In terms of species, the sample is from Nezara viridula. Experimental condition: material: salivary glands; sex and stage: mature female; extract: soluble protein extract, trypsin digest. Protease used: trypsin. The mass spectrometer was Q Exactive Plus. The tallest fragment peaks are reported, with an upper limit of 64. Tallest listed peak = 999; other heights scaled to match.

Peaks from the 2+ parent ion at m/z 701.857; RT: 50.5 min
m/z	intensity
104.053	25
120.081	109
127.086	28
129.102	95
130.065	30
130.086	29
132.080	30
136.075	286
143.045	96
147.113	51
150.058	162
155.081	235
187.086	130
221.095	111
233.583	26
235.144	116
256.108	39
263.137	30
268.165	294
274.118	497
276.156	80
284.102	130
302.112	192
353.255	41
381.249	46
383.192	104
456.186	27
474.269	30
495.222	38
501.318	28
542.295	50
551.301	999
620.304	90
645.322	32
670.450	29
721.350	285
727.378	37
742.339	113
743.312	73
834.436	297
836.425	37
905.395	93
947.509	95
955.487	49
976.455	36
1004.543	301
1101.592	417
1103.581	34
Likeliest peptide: DWPGLLTNMVEK [99%]
Intensity explained: 68% | Backbone bonds with an ion: 8 of 11 | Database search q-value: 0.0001 | Species: Nezara viridula | Order taken from the database: D1-W2, N8-V10
Fragment annotation:
mz,ion
551.301,y10^2
274.118,a2
1101.592,y10
1004.543,y9
834.436,y7
268.165,int. PGL
721.350,y6
155.081,int. PG
302.112,b2
284.102,b2-18
129.102,y1-18
620.304,y5
276.156,y2
147.113,y1
542.295,y10-18^2
381.249,int. PGLL
474.269,y8^2
130.086,y1-17
127.086,int. PG-28
456.186,b4
104.053,imm M